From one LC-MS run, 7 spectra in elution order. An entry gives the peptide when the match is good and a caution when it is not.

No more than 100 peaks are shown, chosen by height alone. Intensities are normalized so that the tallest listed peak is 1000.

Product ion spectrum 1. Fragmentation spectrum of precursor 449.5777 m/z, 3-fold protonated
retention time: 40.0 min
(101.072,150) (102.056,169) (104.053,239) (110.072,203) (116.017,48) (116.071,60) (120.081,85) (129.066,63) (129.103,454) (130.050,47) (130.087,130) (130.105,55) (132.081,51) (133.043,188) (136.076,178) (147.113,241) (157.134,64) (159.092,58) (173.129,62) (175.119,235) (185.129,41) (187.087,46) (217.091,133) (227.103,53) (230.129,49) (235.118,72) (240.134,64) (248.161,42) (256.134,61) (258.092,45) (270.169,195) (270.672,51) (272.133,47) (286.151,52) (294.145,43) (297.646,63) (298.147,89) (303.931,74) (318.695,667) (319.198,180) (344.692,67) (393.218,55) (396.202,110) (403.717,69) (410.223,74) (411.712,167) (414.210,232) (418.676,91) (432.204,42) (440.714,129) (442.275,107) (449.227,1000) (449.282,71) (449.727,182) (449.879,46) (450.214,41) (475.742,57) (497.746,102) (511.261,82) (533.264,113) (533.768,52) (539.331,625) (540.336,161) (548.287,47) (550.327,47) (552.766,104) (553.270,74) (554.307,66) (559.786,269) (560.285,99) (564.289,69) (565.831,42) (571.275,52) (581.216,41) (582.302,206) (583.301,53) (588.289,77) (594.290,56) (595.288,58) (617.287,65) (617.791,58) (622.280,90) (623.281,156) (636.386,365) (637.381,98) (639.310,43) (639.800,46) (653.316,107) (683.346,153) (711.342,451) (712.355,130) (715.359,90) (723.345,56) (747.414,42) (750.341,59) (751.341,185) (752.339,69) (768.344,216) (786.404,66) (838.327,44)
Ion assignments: 175.119: y(1) | 442.275: y(4) | 539.331: y(5) | 270.169: y(5)^2 | 636.386: y(6) | 318.695: y(6)^2 | 286.151: b(2) | 414.210: b(3) | 511.261: b(4) | 256.134: b(4)^2 | 582.302: b(5) | 711.342: b(6) | 747.414: y(7)-H2O | 410.223: y(8)-NH3^2 | 396.202: b(3)-H2O | 564.289: b(5)-H2O | 102.056: a(1) | 554.307: a(5) | 683.346: a(6) | 101.072: imm Q | 270.672: y(5)^2 iso1 | 319.198: y(6)^2 iso1 | 540.336: y(5) iso1 | 583.301: b(5) iso1
First choice: ERQPAEPPGPLR (almost certain, 99%)
Mods: none
Chemical formula: C58H95N19O18
Theoretical neutral mass: 1345.7102 Da
Mass error: +0.8 ppm
Source protein: Tensin-1 (Tns1, E9Q0S6)
Protein's organism: Mus musculus
Observed mass: 1345.711 Da
Residues whose order the peaks leave open: E1-R2, G9-L11

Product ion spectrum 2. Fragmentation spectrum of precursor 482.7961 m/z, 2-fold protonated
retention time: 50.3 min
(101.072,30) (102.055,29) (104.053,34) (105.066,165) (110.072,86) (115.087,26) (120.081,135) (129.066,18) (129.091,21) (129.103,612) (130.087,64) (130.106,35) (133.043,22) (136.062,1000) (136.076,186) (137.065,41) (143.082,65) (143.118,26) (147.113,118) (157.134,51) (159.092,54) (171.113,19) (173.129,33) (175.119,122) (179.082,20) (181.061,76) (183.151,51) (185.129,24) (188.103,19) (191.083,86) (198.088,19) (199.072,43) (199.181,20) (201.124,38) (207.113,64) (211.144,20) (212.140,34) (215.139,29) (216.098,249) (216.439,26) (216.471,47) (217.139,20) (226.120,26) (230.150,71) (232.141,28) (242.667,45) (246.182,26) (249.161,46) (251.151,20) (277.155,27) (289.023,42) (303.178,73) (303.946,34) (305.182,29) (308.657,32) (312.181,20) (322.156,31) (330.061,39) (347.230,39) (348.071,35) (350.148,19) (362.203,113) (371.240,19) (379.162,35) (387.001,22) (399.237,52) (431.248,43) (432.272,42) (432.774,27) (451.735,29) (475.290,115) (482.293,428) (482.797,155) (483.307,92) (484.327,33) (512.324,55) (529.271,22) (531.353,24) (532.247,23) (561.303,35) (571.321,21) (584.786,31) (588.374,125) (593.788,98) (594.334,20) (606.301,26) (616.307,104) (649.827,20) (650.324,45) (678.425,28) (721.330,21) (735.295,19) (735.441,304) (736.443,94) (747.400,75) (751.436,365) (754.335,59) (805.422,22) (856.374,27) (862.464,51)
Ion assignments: 147.113: y(1) | 246.182: y(2) | 347.230: y(3) | 531.353: y(5) | 678.425: y(6) | 735.441: y(7) | 432.272: y(8)^2 | 230.150: b(2) | 129.103: y(1)-H2O | 130.087: y(1)-NH3 | 212.140: b(2)-H2O | 482.797: precursor^2 | 120.081: imm F | 130.106: y(1)-H2O iso1 | 432.774: y(8)^2 iso1 | 736.443: y(7) iso1
First choice: TKGFAITVK (highly likely, 90%)
Mods: none
Chemical formula: C45H77N11O12
Theoretical neutral mass: 963.5753 Da
Mass error: +2.4 ppm
Source protein: 1-acyl-sn-glycerol-3-phosphate acyltransferase delta (Agpat4, Q8K4X7)
Protein's organism: Mus musculus
Observed mass: 963.578 Da
Residues whose order the peaks leave open: A5-I6
Probable second peptide in the scan: SQYLLGGTK, 2+, precursor 483.77. Ions: 216.098: b(2) | 305.182: y(3) | 362.203: y(4) | 379.162: b(3) | 475.290: y(5) | 588.374: y(6) | 751.436: y(7)

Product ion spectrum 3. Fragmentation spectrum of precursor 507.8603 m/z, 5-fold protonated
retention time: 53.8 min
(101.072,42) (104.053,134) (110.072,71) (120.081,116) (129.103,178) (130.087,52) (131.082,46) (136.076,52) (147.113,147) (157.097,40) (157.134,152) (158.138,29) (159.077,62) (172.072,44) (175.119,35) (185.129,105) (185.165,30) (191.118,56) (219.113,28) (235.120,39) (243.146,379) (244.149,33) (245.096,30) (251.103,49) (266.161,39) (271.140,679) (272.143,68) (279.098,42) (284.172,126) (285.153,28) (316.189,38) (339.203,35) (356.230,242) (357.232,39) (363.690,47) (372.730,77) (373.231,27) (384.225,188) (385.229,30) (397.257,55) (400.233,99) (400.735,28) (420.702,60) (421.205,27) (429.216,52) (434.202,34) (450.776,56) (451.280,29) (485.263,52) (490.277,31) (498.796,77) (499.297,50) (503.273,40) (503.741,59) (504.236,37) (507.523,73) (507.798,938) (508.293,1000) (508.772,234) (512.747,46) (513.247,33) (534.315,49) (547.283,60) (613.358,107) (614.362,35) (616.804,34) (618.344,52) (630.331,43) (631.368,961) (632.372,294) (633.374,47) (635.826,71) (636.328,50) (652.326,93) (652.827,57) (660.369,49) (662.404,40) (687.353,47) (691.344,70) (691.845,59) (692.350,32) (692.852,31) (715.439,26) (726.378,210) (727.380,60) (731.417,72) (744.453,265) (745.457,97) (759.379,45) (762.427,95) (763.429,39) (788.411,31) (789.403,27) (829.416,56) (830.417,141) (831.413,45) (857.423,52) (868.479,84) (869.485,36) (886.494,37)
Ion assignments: 175.119: y(1) | 762.427: y(6) | 635.826: y(10)^2 | 420.702: b(7)^2 | 512.747: b(9)^2 | 400.233: y(3)-NH3 | 691.344: y(11)-NH3^2 | 503.741: b(9)-H2O^2 | 504.236: b(9)-NH3^2 | 101.072: imm Q | 110.072: imm H | 120.081: imm F | 421.205: b(7)^2 iso1 | 513.247: b(9)^2 iso1 | 636.328: y(10)^2 iso1 | 691.845: y(11)-NH3^2 iso1 | 692.350: y(11)-NH3^2 iso2 | 692.852: y(11)-NH3^2 iso3 | 763.429: y(6) iso1
First choice: KPFHTDNPSIQGQWHPFTNKR (highly likely, 90%)
Mods: none
Chemical formula: C115H167N35O31
Theoretical neutral mass: 2534.2567 Da
Mass error: +3.3 ppm
Source protein: Large ribosomal subunit protein mL43 (Mrpl43, Q5RL20)
Protein's organism: Mus musculus
Observed mass: 2534.265 Da
Residues whose order the peaks leave open: K1-N7, P8-S9, I10-Q11, G12-H15, P16-K20

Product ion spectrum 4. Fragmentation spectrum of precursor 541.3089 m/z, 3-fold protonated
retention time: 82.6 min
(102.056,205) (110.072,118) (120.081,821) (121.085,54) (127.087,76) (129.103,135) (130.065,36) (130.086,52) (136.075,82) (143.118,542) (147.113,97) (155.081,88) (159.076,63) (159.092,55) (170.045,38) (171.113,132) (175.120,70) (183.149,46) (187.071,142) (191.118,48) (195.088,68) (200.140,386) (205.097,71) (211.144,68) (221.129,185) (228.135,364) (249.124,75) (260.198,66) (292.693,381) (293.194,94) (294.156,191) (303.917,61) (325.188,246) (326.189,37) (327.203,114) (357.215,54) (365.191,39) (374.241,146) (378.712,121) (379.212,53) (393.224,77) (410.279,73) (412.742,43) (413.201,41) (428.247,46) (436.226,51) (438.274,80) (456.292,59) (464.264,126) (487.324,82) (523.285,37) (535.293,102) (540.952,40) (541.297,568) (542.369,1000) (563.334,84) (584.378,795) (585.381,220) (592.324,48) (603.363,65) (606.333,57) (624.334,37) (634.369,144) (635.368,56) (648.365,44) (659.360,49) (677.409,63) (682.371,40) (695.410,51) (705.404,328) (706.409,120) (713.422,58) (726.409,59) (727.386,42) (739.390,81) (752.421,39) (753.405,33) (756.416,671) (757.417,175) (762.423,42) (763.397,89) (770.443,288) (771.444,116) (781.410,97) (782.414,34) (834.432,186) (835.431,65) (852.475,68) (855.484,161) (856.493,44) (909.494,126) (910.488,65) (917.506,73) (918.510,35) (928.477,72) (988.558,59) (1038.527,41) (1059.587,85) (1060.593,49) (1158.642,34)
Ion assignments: 147.113: y(1) | 260.198: y(2) | 374.241: y(3) | 487.324: y(4) | 584.378: y(5) | 292.693: y(5)^2 | 713.422: y(6) | 357.215: y(6)^2 | 770.443: y(7) | 917.506: y(8) | 988.558: y(9) | 1059.587: y(10) | 648.365: y(12)^2 | 726.409: y(14)^2 | 171.113: b(2) | 327.203: b(4) | 464.264: b(5) | 563.334: b(6) | 634.369: b(7) | 705.404: b(8) | 852.475: b(9) | 909.494: b(10) | 129.103: y(1)-H2O | 130.086: y(1)-NH3 | 695.410: y(6)-H2O | 143.118: a(2) | 677.409: a(8) | 159.076: int GE-CO | 183.149: int PL-CO | 187.071: int GE | 195.088: int GH | 200.140: int LN-CO | 205.097: int FG | 211.144: int PL | 228.135: int LN | 294.156: int VGH | 325.188: int PLN | 365.191: int GHVA | 379.212: int HVAA | 393.224: int VGHV | 438.274: int PLNI | 102.056: imm E | 110.072: imm H | 120.081: imm F | 121.085: imm F iso1 | 293.194: y(5)^2 iso1 | 326.189: int PLN iso1 | 585.381: y(5) iso1 | 635.368: b(7) iso1 | 706.409: b(8) iso1 | 771.444: y(7) iso1 | 918.510: y(8) iso1 | 1060.593: y(10) iso1
First choice: GIVGHVAAFGEPLNIK (almost certain, 99%)
Mods: none
Chemical formula: C75H120N20O20
Theoretical neutral mass: 1620.8988 Da
Mass error: +3.8 ppm
Source protein: cGMP-specific 3',5'-cyclic phosphodiesterase (Pde5a, Q8CG03)
Protein's organism: Mus musculus
Observed mass: 1620.905 Da
Residues whose order the peaks leave open: G1-I2, V3-G4

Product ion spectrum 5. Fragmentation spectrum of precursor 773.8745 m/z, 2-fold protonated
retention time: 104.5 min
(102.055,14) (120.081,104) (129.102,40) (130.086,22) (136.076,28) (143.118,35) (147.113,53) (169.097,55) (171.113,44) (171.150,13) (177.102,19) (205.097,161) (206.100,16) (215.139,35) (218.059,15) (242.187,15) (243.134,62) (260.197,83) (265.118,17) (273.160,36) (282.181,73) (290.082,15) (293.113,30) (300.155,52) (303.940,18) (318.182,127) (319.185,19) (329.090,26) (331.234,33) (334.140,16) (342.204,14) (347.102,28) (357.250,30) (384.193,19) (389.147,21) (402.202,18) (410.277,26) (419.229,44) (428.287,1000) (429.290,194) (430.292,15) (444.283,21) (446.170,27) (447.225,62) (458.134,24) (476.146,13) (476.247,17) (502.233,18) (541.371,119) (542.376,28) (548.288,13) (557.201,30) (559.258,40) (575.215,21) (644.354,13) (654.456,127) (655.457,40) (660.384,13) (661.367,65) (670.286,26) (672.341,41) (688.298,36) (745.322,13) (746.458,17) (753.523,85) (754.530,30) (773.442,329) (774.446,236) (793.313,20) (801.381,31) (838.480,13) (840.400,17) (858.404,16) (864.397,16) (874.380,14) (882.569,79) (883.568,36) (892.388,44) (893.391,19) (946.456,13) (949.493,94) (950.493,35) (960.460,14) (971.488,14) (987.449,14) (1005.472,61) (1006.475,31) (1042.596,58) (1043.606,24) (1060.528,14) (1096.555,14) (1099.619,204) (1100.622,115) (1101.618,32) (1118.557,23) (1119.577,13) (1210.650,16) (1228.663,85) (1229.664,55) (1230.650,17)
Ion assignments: 949.493: y(8) | 1096.555: y(9) | 293.113: b(2) | 265.118: a(2) | 102.055: imm E | 120.081: imm F | 136.076: imm Y | 950.493: y(8) iso1
First choice: YEASFPFLSLC[Carbamidomethyl]GR (highly likely, 90%)
Mods: carbamidomethylation on C11
Chemical formula: C71H103N17O20S
Theoretical neutral mass: 1545.7286 Da
Mass error: +3.8 ppm
Source protein: UPF0598 protein C8orf82 homolog (Q8VE95)
Protein's organism: Mus musculus
Observed mass: 1545.734 Da
Residues whose order the peaks leave open: Y1-E2, A3-S4, P6-R13
Probable second peptide in the scan: FGLEGC[Carbamidomethyl]EVLIPALK, 2+, precursor 773.42. Ions: 147.113: y(1) | 205.097: b(2) | 260.197: y(2) | 318.182: b(3) | 331.234: y(3) | 428.287: y(4) | 447.225: b(4) | 541.371: y(5) | 654.456: y(6) | 753.523: y(7) | 793.313: b(7) | 882.569: y(8) | 892.388: b(8) | 1005.472: b(9) | 1042.596: y(9) | 1099.619: y(10) | 1118.557: b(10) | 1228.663: y(11)

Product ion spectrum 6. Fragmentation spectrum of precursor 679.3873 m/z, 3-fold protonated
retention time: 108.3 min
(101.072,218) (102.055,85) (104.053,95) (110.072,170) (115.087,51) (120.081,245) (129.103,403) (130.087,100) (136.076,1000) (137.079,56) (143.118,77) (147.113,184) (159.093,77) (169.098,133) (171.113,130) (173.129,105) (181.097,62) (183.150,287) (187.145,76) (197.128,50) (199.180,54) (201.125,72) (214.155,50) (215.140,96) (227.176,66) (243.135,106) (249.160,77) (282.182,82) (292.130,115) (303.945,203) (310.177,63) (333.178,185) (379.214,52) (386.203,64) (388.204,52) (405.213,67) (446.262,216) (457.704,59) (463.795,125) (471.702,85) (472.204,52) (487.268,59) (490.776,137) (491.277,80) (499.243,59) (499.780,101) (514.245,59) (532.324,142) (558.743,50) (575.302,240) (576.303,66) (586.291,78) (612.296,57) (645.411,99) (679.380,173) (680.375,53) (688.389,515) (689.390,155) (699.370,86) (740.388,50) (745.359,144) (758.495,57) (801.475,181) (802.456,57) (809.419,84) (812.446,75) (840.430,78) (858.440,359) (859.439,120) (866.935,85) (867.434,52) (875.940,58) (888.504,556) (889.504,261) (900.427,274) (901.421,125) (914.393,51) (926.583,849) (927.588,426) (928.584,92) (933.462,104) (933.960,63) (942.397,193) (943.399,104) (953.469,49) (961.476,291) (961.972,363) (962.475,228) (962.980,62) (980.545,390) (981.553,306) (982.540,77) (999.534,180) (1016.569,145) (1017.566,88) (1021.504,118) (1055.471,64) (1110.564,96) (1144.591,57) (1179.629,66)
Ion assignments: 532.324: y(4) | 645.411: y(5) | 758.495: y(6) | 926.583: y(8) | 463.795: y(8)^2 | 386.203: b(3) | 740.388: b(7) | 900.427: b(8) | 499.243: b(9)^2 | 1110.564: b(10) | 679.380: precursor^3 | 101.072: imm Q | 102.055: imm E | 120.081: imm F | 927.588: y(8) iso1 | 928.584: y(8) iso2
First choice: KQEPSLGC[Carbamidomethyl]PIPAILFLPR (almost certain, 99%)
Mods: carbamidomethylation on C8
Chemical formula: C94H154N24O24S
Theoretical neutral mass: 2035.1289 Da
Mass error: +5.5 ppm
Source protein: C-C motif chemokine 21b (Ccl21b, P86792)
Protein's organism: Mus musculus
Observed mass: 2035.140 Da
Residues whose order the peaks leave open: K1-E3, P4-G7, P11-A12, F15-R18

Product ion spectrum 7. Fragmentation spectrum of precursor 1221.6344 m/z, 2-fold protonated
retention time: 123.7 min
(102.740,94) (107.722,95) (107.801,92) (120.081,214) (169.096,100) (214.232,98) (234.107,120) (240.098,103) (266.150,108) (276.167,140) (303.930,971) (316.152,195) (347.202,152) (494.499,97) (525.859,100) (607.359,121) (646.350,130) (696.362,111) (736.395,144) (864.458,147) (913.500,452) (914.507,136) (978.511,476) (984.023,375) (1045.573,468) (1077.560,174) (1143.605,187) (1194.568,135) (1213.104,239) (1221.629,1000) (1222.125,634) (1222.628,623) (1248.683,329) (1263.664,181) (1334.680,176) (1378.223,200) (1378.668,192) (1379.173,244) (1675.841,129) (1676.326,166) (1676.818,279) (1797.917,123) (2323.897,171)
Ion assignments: 234.107: y(2) | 1194.568: y(10) | 316.152: b(3) | 1248.683: b(11) | 984.023: b(17)^2 | 1797.917: y(15)-NH3 | 1213.104: precursor-NH3^2 | 1221.629: precursor^2 | 1222.125: precursor^2 iso1 | 1222.628: precursor^2 iso2
First choice: DSLLQALKEIHPYLVMDLEQS (about even, 60%)
Observed mass: 2441.254 Da

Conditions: The sample was obtained from Mus musculus. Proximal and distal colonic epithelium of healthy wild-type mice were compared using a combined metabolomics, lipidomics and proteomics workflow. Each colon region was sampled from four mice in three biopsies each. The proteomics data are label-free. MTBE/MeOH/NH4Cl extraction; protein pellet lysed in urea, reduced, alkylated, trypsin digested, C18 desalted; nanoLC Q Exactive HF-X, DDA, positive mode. Conditions of this sample: genotype: wild type; health: healthy. The peptides result from digestion with trypsin. Fragment spectra were generated by HCD and measured on Q Exactive HF-X.